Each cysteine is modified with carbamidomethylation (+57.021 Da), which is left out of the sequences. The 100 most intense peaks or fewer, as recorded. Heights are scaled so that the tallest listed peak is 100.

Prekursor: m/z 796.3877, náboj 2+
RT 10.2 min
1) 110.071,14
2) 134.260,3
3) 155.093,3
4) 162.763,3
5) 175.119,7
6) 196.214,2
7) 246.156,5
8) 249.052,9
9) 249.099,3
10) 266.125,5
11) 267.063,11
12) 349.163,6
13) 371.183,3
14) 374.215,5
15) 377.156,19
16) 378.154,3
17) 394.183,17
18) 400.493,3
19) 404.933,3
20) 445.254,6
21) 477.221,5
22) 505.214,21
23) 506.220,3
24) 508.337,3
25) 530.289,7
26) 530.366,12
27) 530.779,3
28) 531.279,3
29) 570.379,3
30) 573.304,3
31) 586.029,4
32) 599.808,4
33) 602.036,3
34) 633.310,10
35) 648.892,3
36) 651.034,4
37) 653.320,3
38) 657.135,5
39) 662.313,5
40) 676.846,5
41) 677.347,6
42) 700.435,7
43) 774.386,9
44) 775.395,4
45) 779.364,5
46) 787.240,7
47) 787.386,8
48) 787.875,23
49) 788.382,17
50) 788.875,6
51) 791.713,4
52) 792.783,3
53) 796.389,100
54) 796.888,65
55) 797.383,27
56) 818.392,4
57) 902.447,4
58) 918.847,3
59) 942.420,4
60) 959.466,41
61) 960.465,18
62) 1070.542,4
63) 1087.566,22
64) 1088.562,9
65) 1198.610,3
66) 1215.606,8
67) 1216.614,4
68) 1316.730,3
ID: (pyro)-QQHQKGQSNQAQAR
Posterior probability: 0.99
Monoisotopic mass: 1590.7611 Da | Precursor error: -0.2 ppm | Explained intensity: 78% | Backbone bonds with an ion: 11 of 13 | Neutral mass: 1590.761 Da | Stretches of unproven order: Q1-Q2, S8-N9
Peak annotations: 110.071 [H immonium]; 175.119 [y1]; 246.156 [y2]; 266.125 [QH internal]; 349.163 [a3]; 374.215 [y3]; 377.156 [b3]; 394.183 [QHQ internal]; 445.254 [y4]; 477.221 [a4]; 505.214 [b4]; 506.220 [b4 iso1]; 573.304 [y5]; 599.808 [y11-17(2+)]; 633.310 [b5]; 676.846 [y12(2+)]; 677.347 [y12(2+) iso1]; 774.386 [y7]; 775.395 [y7 iso1]; 787.386 [precursor-18(2+)]; 787.875 [precursor-17(2+)]; 788.382 [precursor-17(2+) iso1]; 796.389 [precursor(2+)]; 796.888 [precursor(2+) iso1]; 797.383 [precursor(2+) iso2]; 818.392 [b7]; 902.447 [y8]; 959.466 [y9]; 960.465 [y9 iso1]; 1070.542 [y10-17]; 1087.566 [y10]; 1088.562 [y10 iso1]; 1215.606 [y11]; 1216.614 [y11 iso1]

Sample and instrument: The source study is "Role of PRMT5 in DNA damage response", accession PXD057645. Source species: Homo sapiens. The study examines PRMT5, a symmetric arginine dimethyltransferase, and its interacting nuclear and mitochondrial proteins in human cells, and evaluates arginine methylation of these partners. The digestion used trypsin. Acquisition: HCD on Orbitrap Exploris 240.